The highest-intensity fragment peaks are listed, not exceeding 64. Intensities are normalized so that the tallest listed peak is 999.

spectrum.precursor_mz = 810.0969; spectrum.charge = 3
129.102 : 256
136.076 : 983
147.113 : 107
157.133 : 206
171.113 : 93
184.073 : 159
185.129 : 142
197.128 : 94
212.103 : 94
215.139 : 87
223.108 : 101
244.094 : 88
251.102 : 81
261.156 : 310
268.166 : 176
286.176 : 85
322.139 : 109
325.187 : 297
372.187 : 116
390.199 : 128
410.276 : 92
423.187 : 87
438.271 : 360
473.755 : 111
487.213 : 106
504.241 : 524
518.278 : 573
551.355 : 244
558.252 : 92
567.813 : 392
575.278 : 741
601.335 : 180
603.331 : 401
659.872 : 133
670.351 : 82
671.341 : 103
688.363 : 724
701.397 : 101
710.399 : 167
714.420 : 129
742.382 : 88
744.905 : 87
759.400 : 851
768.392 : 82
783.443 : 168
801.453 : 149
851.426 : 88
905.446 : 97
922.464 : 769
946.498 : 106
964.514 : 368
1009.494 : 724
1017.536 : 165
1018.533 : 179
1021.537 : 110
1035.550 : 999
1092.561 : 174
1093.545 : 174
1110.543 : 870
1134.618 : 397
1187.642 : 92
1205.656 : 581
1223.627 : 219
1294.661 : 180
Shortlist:
1) LPNLIYSYAVAITSYALANENK - favoured, 80%
2) PLNLIYSYAVAITSYALANENK - outside chance, 20%
These differ by one swap of neighbours.
Ion assignments (top candidate): {"147.113": "y1", "261.156": "y2", "390.199": "y3", "504.241": "y4", "575.278": "y5", "688.363": "y6", "759.400": "y7", "922.464": "y8", "1009.494": "y9", "1110.543": "y10", "1223.627": "y11", "1294.661": "y12", "325.187": "b3", "438.271": "b4", "551.355": "b5", "714.420": "b6", "801.453": "b7", "964.514": "b8", "1035.550": "b9", "1134.618": "b10", "1205.656": "b11", "129.102": "y1-H2O", "372.187": "y3-H2O", "487.213": "y4-NH3", "558.252": "y5-NH3", "670.351": "y6-H2O", "671.341": "y6-NH3", "783.443": "b7-H2O", "946.498": "b8-H2O", "1017.536": "b9-H2O", "1018.533": "b9-NH3", "1187.642": "b11-H2O", "410.276": "a4", "157.133": "internal AI-CO", "171.113": "internal AV", "185.129": "internal AI", "197.128": "internal IT-H2O", "212.103": "internal PN", "215.139": "internal IT", "223.108": "internal YS-CO", "244.094": "internal NE", "251.102": "internal YS", "268.166": "internal AIT-H2O", "286.176": "internal AIT", "322.139": "internal SYA", "423.187": "internal TSYA", "601.335": "internal PNLIY", "136.076": "Y immonium"}

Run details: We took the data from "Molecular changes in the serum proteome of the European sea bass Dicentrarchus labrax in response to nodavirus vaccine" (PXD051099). The sample comes from Dicentrarchus labrax. Experimental condition: material: blood serum. For digestion, trypsin was used. The measurements were made on Orbitrap Exploris 480.